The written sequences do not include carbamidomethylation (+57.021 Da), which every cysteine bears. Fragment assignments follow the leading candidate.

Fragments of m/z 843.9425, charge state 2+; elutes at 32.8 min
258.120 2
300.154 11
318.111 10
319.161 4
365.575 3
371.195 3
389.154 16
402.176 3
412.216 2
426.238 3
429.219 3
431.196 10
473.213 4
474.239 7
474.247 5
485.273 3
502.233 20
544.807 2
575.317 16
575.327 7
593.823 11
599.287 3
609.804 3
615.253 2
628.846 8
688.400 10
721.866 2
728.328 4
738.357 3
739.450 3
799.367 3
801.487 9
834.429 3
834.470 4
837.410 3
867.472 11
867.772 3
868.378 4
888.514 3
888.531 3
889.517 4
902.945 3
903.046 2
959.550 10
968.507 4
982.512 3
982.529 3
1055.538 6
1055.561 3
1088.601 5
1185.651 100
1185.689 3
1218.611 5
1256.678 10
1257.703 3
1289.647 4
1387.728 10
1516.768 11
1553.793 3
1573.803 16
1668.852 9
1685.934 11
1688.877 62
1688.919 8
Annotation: 300.154 = b3, 318.111 = internal GEM, 319.161 = y3, 431.196 = b4, 474.239 = a5, 485.273 = internal IKQD, 502.233 = b5, 544.807 = y10(2+), 575.317 = y5, 599.287 = b6, 628.846 = y12(2+), 688.400 = y6, 728.328 = b7, 799.367 = b8, 801.487 = y7, 868.378 = b9-H2O, 888.514 = y8, 959.550 = y9, 1088.601 = y10, 1185.651 = y11, 1256.678 = y12, 1387.728 = y13, 1516.768 = y14, 1573.803 = y15
Candidate peptides:
* IGEMAPEASLIKQDGK (confidence 99%)
Chemical formula: C72H123N19O25S | Precursor error: +2.7 ppm | Matched intensity: 55% | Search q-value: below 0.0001 | Residues whose order the peaks leave open: K12-Q13, D14-K16

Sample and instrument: Species of origin: Chryseobacterium nematophagum. Conditions of this sample: material: culture supernatant (secreted proteins); time: overnight culture; extract: TCA precipitation. The enzyme used for digestion was trypsin. The data come from timsTOF HT.